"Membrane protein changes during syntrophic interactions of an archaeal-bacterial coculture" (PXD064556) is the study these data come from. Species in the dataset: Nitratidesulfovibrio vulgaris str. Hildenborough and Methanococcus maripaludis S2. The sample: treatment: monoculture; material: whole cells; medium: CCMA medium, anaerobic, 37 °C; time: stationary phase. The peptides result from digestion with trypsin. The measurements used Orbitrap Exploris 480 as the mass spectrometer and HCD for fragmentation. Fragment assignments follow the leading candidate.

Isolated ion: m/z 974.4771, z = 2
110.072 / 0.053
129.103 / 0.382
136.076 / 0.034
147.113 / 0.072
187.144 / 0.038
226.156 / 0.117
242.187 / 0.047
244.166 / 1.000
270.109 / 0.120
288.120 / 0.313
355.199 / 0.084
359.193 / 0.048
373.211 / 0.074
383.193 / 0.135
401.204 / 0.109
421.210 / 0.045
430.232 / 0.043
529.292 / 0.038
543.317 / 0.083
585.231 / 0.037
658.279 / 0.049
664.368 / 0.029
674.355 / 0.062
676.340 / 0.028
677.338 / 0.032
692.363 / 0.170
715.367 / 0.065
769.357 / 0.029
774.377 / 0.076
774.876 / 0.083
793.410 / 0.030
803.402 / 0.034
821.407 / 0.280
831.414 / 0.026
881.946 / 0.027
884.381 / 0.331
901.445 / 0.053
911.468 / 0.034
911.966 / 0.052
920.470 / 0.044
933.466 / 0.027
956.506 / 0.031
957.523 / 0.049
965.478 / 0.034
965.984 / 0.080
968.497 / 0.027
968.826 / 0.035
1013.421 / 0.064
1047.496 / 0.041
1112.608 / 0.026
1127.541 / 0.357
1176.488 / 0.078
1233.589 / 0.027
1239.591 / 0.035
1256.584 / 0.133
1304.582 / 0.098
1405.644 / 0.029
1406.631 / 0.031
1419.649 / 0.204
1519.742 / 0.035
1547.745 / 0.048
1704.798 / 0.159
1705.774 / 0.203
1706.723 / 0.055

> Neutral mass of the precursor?
1946.940 Da, calculated as (m/z − 1.00728) × 2.

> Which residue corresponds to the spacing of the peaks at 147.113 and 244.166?
The match is proline (P): gap 97.053, residue mass 97.053.

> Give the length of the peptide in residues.
17 residues in total.

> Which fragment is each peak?
y1-H2O at 129.103, Y immonium at 136.076, y1 at 147.113, y2-H2O at 226.156, internal-IK at 242.187, y2 at 244.166, b3-H2O at 270.109, b3 at 288.120, y3 at 359.193, a4 at 373.211, b4-H2O at 383.193, b4 at 401.204, internal-KYE at 421.210, y4 at 430.232, y5 at 543.317, internal-PEWGD at 585.231, a6 at 664.368, b6-H2O at 674.355, b6 at 692.363, y7 at 715.367, y13++ at 774.377, y13++ isotope at 774.876, a7 at 793.410, b7-H2O at 803.402, b7 at 821.407, y8 at 901.445, p-H2O++ at 965.478, b9 at 1047.496, y10 at 1127.541, b10 at 1233.589, y11 at 1256.584, b12 at 1405.644, y12 at 1419.649, y13 at 1547.745, b15 at 1704.798

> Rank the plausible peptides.
ADTIKYEPEWGDLADPK
Estimated confidence: 0.99

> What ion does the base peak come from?
At m/z 244.166: y2, corresponding to the last 2 residues (PK), charge 1+.

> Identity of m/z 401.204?
m/z 401.204 = b4; the first 4 residues (ADTI), charge 1+.

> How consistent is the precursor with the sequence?
Since the calculated m/z is 974.4704, the error works out to +6.9 ppm.